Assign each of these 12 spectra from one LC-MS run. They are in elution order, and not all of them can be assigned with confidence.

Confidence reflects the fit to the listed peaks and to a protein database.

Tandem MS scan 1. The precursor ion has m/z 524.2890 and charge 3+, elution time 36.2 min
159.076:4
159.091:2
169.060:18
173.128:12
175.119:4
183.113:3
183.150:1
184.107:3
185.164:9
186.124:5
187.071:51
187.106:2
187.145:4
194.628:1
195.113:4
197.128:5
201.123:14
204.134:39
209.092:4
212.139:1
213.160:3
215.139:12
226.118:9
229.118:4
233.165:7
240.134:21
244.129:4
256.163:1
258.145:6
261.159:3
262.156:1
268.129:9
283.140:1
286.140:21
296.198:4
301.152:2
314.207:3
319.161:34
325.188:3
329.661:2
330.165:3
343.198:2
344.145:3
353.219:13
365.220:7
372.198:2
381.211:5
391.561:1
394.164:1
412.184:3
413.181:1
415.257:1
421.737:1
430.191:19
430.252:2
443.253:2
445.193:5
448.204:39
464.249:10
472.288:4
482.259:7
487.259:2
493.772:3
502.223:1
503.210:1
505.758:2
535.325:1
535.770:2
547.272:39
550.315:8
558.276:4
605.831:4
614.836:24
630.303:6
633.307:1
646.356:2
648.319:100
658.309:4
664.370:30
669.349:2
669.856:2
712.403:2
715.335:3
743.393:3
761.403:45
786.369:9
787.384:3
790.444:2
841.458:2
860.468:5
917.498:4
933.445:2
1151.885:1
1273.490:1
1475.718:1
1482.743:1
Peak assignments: 664.370 is y(11)++, 614.836 is y(10)++, 226.118 is b(2)-H2O, 550.315 is y(9)++, 365.220 is y(6)++, 605.831 is y(10)-H2O++, 175.119 is y(1), 472.288 is y(4), 244.129 is b(2), 493.772 is y(8)++, 325.188 is b(3)-H2O, 343.198 is b(3), 443.253 is y(11)+++, 646.356 is b(11)-H2O++, 841.458 is y(7)-NH3
Call: DKVEIQETRPLSR
Probability correct: 90%
PTMs: none
Precursor mass error: -1.5 ppm

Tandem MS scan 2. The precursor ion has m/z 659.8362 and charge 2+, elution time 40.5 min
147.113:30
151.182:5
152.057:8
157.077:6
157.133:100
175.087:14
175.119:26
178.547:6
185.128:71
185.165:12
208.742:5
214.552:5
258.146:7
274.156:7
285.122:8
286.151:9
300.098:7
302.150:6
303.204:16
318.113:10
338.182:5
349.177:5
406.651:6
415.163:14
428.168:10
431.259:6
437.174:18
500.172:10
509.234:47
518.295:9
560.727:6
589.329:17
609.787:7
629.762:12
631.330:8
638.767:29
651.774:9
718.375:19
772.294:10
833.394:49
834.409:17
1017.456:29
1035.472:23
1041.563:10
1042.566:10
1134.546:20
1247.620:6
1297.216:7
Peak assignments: 157.133 is a(2), 185.128 is b(2), 833.394 is y(8), 509.234 is y(9)-H2O++, 147.113 is y(1), 1017.456 is y(9)-H2O, 1035.472 is y(9), 1134.546 is y(10), 718.375 is y(7), 589.329 is y(6), 303.204 is y(3), 518.295 is y(5), 274.156 is int VW[+15.9949]-CO, 302.150 is int VW[+15.9949], 431.259 is y(4), 1247.620 is y(11)
Call: AIVW[+15.9949]DEASQGVK
Probability correct: 90%
PTMs: oxidation on W4
Precursor mass error: +1.0 ppm

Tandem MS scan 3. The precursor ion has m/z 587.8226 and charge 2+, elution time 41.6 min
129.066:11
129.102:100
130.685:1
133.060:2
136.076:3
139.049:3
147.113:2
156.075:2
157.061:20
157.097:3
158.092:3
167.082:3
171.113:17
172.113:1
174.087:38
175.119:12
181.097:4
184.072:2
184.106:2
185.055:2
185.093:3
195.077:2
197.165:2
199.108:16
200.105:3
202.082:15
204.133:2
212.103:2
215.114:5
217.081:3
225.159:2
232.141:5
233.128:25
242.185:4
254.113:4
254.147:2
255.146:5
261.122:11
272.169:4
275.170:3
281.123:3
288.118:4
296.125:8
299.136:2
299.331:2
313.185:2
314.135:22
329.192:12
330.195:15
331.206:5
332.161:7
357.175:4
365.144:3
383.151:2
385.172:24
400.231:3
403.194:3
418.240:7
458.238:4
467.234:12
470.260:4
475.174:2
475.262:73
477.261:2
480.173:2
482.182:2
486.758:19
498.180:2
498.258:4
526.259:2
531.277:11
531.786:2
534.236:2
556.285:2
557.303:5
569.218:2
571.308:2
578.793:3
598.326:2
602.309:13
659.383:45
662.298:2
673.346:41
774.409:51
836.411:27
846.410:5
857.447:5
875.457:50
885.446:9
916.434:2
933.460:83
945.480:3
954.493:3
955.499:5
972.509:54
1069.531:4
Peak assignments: 933.460 is y(8), 673.346 is y(6), 836.411 is y(7), 602.309 is y(5), 175.119 is y(1), 467.234 is y(8)++, 531.277 is y(4), 332.161 is int PYA, 255.146 is y(2)-NH3, 242.185 is b(2), 272.169 is y(2), 136.076 is imm. Y, 400.231 is y(3), 158.092 is y(1)-NH3, 662.298 is int PYAAMQ, 916.434 is y(8)-NH3, 225.159 is b(2)-NH3, 534.236 is int PYAAM
Call: LKPYAAMQPR
Probability correct: 99%
PTMs: none
Precursor mass error: -1.9 ppm

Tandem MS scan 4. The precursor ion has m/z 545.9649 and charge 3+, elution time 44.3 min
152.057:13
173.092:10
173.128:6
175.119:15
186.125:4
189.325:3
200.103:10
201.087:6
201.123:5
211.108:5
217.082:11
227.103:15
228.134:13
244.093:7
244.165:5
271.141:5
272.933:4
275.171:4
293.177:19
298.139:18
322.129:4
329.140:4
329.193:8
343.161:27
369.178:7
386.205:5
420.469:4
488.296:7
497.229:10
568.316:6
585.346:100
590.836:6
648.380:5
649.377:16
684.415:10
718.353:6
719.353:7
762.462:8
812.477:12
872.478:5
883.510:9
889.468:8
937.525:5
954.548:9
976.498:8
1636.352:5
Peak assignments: 585.346 is y(5), 343.161 is b(3), 293.177 is y(5)++, 298.139 is int PEA, 175.119 is y(1), 227.103 is int PE, 228.134 is b(2), 812.477 is y(7), 684.415 is y(6), 173.092 is int EA-CO, 200.103 is int AQ, 883.510 is y(8), 954.548 is y(9), 488.296 is y(4), 369.178 is int PEAA, 244.093 is int QD, 201.087 is int EA, 568.316 is y(5)-NH3, 271.141 is int AAQ, 211.108 is b(2)-NH3, 937.525 is y(9)-NH3
Call: VQDLPEAAQVPGK[+57.0215]AR
Probability correct: 70%

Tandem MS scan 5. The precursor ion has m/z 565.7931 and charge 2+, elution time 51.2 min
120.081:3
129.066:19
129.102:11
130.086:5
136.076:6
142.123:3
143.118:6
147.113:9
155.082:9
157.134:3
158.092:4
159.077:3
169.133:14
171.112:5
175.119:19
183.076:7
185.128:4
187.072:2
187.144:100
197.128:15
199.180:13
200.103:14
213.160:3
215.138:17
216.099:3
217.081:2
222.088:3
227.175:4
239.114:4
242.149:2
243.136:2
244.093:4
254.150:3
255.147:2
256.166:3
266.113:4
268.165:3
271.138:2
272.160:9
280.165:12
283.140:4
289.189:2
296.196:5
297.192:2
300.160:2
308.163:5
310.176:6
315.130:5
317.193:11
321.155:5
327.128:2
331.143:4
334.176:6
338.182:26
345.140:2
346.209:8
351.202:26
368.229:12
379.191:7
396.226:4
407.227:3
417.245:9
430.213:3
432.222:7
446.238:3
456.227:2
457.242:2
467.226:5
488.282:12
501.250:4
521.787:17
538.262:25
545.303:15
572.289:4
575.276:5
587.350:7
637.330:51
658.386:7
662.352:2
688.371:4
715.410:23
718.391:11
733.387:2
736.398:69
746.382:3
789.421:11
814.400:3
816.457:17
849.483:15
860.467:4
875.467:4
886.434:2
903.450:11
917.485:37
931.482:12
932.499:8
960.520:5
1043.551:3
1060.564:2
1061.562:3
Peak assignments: 715.410 is y(7), 129.066 is b(2), 175.119 is y(1), 816.457 is y(8), 545.303 is y(5), 200.103 is b(3), 931.482 is y(9), 317.193 is y(3), 432.222 is y(4), 658.386 is y(6), 315.130 is b(4), 158.092 is y(1)-NH3, 814.400 is b(9), 457.242 is y(9)-H2O++
Call: AGADTGLLDAAR
Probability correct: 99%
PTMs: none
Precursor mass error: -1.0 ppm

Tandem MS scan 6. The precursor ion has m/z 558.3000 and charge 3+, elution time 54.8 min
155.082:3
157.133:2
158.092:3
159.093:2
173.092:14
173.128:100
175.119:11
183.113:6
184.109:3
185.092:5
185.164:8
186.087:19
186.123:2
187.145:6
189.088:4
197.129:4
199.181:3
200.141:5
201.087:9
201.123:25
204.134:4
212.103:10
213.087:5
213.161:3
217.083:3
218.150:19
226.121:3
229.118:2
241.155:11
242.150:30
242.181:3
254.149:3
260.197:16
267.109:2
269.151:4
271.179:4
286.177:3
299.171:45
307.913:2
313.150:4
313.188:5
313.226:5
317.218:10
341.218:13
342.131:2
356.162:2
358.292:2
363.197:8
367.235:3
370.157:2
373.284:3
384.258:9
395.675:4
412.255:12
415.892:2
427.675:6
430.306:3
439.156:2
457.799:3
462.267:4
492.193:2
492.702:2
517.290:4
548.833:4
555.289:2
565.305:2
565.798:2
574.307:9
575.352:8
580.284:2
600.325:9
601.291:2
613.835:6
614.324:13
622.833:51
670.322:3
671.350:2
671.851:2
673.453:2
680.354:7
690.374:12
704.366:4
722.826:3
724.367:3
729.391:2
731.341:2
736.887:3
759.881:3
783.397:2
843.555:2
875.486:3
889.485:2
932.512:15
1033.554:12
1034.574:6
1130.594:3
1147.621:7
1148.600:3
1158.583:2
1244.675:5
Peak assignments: 173.128 is a(2), 622.833 is y(11)++, 201.123 is b(2), 932.512 is y(8), 614.324 is y(11)-NH3++, 690.374 is y(6), 1033.554 is y(9), 175.119 is y(1), 212.103 is int PN, 574.307 is y(10)++, 185.164 is int VI-CO, 575.352 is y(5), 363.197 is y(3), 680.354 is y(12)++, 1147.621 is y(10), 613.835 is y(11)-H2O++, 183.113 is b(2)-H2O, 1244.675 is y(11), 213.087 is int DP, 185.092 is int DP-CO, 462.267 is y(4), 189.088 is int ST, 517.290 is y(9)++, 313.150 is int PNT, 1130.594 is y(10)-NH3, 875.486 is y(7), 736.887 is y(13)++, 213.161 is int VI, 158.092 is y(1)-NH3, 184.109 is int PN-CO, 565.798 is y(10)-NH3++, 555.289 is int PNTGK[+57.0215], 671.851 is y(12)-H2O++ iso1, 565.305 is y(10)-H2O++, 229.118 is int ID, 671.350 is y(12)-H2O++
Call: TVIDPNTGK[+57.0215]DLVSTR
Probability correct: 75%

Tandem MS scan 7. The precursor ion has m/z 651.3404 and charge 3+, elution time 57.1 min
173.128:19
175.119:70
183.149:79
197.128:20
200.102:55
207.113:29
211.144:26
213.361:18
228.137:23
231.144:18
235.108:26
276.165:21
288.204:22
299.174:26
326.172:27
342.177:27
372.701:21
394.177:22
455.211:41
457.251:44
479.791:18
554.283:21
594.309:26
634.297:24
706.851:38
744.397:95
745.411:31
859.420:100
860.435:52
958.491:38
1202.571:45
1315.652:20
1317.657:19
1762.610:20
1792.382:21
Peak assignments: 859.420 is y(7), 175.119 is y(1), 1202.571 is y(10), 455.211 is int PIDE, 958.491 is y(8), 706.851 is y(12)++, 326.172 is int PID, 342.177 is b(4), 276.165 is y(2), 554.283 is int PIDEV, 1315.652 is y(11)
Call: AAAQVVPIDEVNGPK[+58.0055]ETR
Probability correct: 35%

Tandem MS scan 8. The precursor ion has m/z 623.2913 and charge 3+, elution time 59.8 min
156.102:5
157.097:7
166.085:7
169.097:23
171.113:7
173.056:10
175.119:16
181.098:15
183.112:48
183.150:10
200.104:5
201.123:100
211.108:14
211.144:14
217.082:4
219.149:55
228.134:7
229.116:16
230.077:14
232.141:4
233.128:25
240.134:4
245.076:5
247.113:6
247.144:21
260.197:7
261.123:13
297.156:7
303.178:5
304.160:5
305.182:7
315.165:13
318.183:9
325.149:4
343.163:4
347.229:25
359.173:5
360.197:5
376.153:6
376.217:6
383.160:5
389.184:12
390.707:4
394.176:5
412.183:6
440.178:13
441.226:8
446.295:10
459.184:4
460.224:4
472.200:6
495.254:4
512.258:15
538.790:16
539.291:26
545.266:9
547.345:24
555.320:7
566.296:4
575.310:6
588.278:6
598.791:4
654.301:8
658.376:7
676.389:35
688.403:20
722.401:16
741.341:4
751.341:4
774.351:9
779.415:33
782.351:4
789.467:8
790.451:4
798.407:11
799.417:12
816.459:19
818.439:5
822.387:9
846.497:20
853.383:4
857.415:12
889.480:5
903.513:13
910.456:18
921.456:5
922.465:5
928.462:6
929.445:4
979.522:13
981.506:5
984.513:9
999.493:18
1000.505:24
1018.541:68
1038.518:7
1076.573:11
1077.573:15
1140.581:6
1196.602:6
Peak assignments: 779.415 is y(7), 910.456 is y(8), 175.119 is y(1), 722.401 is y(6), 512.258 is y(4), 774.351 is b(16)-NH3++, 441.226 is y(3), 1038.518 is y(9), 157.097 is b(2), 1196.602 is y(11), 304.160 is y(2), 598.791 is y(11)++
Call: VGN[+0.9840]GLDDGTQMGPLAHER
Probability correct: 90%
PTMs: deamidation on N3
Precursor mass error: -0.5 ppm

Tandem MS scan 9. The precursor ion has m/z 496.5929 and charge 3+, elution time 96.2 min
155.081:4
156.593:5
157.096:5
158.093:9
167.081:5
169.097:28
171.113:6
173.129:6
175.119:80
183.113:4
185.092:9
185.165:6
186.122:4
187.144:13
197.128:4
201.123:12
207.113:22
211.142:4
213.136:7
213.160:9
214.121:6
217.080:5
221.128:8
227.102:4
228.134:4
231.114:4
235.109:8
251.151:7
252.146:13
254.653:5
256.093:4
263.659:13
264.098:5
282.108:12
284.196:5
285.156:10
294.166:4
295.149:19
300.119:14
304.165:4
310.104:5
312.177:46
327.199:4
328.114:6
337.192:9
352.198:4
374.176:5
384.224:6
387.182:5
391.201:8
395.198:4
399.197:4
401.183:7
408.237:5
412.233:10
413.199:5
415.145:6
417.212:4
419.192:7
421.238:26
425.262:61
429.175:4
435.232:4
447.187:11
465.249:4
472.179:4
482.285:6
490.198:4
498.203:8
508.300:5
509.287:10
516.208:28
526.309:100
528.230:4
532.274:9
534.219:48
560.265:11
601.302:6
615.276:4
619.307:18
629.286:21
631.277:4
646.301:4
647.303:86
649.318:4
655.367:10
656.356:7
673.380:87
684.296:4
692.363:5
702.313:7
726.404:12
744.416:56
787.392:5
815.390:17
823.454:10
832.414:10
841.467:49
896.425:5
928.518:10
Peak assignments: 526.309 is y(4), 673.380 is y(5), 647.303 is b(6), 175.119 is y(1), 425.262 is y(3), 744.416 is y(6), 841.467 is y(7), 534.219 is b(5), 312.177 is y(2), 516.208 is b(5)-H2O, 169.097 is int PA, 421.238 is y(7)++, 207.113 is a(2), 295.149 is y(2)-NH3, 619.307 is a(6), 815.390 is b(8), 300.119 is int T[-18.0106]TD, 263.659 is y(4)++, 282.108 is int T[-18.0106]TD-H2O, 726.404 is y(6)-H2O, 447.187 is int FT[-18.0106]TD, 509.287 is y(4)-NH3, 412.233 is y(7)-H2O++, 655.367 is y(5)-H2O, 823.454 is y(7)-H2O, 185.092 is int T[-18.0106]T, 337.192 is y(5)++, 158.093 is y(1)-NH3, 235.109 is b(2), 391.201 is a(4), 251.151 is int LH, 656.356 is y(5)-NH3, 419.192 is b(4), 213.136 is y(3)++, 401.183 is b(4)-H2O, 157.096 is int T[-18.0106]T-CO, 408.237 is y(3)-NH3, 156.593 is y(2)++, 254.653 is y(4)-H2O++, 508.300 is y(4)-H2O, 217.080 is int TD, 167.081 is int T[-18.0106]T-H2O, 692.363 is y(12)-NH3++, 352.198 is int TLH, 231.114 is int FT[-18.0106], 417.212 is int PAFT, 294.166 is y(2)-H2O, 211.142 is int IP
Call: SFT[-18.0106]TDIPAFTLHR
Probability correct: 40%
Next best: SFTT[-18.0106]DIPAFTLHR - 40%; SFTTD[-18.0106]IPAFTLHR - 5%
The site of the modification is ambiguous.

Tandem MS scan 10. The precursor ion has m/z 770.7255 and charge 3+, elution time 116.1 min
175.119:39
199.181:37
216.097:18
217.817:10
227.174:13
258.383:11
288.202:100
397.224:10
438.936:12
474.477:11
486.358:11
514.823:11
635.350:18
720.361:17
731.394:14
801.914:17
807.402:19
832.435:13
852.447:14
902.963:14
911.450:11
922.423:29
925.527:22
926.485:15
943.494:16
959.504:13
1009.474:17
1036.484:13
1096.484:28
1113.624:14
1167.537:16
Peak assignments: 288.202 is y(2), 175.119 is y(1), 922.423 is y(8), 1096.484 is y(10), 925.527 is b(9), 807.402 is y(7), 635.350 is y(5), 1009.474 is y(9), 1167.537 is y(11)
Call: LKVDVIEAGFAASSN[+0.9840]GDFEAIR
Probability correct: 90%
PTMs: deamidation on N15
Precursor mass error: +0.3 ppm

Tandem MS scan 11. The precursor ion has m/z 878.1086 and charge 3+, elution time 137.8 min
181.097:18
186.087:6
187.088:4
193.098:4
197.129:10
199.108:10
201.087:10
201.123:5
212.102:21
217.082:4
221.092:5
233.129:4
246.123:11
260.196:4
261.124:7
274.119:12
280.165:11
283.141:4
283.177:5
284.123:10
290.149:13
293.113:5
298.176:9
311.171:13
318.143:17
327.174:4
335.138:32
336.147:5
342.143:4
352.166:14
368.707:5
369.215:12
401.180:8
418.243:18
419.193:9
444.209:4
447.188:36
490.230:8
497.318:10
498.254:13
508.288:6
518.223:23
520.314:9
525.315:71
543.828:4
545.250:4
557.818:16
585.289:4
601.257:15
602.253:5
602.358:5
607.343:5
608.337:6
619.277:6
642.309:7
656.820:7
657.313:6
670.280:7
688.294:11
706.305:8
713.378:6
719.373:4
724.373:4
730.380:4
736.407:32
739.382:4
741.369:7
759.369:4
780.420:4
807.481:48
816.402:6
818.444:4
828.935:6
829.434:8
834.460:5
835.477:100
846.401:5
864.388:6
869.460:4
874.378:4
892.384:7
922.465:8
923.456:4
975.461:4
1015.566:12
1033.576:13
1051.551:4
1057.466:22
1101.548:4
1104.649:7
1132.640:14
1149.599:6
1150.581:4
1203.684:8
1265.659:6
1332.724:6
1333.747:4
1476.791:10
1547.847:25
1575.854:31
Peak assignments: 835.477 is b(8), 525.315 is b(5), 807.481 is a(8), 447.188 is int PGYE, 736.407 is b(7), 1575.854 is b(16), 1547.847 is a(16), 518.223 is int PGYEA, 1057.466 is y(9), 418.243 is b(8)++, 318.143 is int PGY, 557.818 is b(11)-H2O++, 352.166 is y(2), 1132.640 is b(11), 1033.576 is b(10), 311.171 is int PNV, 498.254 is int PTVAE, 1015.566 is b(10)-H2O, 369.215 is int SPAL, 280.165 is int VPT-H2O, 1476.791 is b(15), 497.318 is a(5), 298.176 is int VPT, 1203.684 is b(12), 1104.649 is a(11), 1332.724 is b(13), 508.288 is b(5)-NH3, 619.277 is int PGYEAT, 608.337 is int PNVPTV, 368.707 is b(7)++, 730.380 is b(15)-NH3++, 585.289 is int PTVAES, 719.373 is b(7)-NH3, 818.444 is b(8)-NH3
Call: RSPALPNVPTVAESGVPGYEATSWF
Probability correct: 90%
PTMs: none
Precursor mass error: +2.7 ppm

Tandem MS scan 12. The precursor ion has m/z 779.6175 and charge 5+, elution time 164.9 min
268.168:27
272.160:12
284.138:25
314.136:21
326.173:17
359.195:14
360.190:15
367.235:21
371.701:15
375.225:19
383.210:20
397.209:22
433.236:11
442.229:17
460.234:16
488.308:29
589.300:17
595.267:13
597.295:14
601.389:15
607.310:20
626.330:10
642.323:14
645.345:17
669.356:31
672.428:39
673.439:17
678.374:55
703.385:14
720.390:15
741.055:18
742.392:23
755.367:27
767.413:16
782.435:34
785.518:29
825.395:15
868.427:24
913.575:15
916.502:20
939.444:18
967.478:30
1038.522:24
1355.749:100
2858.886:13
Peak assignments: 1355.749 is y(12), 678.374 is y(12)++, 672.428 is y(6), 488.308 is y(4), 785.518 is y(7), 268.168 is int PVA, 397.209 is int IAPD, 367.235 is int AVVP, 314.136 is int PDT, 607.310 is b(6), 375.225 is y(3), 589.300 is b(6)-H2O, 442.229 is b(5)-H2O, 326.173 is int PDI, 460.234 is b(5), 601.389 is y(5), 720.390 is b(7), 913.575 is y(8), 359.195 is b(4), 272.160 is int SAI
Call: SSAITFIAPDIAEN[+0.9840]GAVVPVAVTSNIPDTEQIAILVEK
Probability correct: 75%
Next best: SSAITFIAPDIAENGAVVPVAVTSN[+0.9840]IPDTEQIAILVEK - 15%

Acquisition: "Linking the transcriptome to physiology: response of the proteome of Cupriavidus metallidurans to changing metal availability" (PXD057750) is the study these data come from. Sampled organism(s): Cupriavidus metallidurans CH34. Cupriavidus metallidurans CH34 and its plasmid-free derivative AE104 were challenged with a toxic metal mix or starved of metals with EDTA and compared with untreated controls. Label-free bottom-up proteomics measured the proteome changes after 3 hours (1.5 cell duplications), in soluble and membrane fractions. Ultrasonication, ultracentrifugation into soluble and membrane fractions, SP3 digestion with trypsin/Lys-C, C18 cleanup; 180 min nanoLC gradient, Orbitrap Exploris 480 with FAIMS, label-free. Conditions of this sample: medium: Tris-buffered mineral salt medium with sodium gluconate. Proteolysis was carried out with trypsin. Which instrument and fragmentation? Orbitrap Exploris 480 and HCD.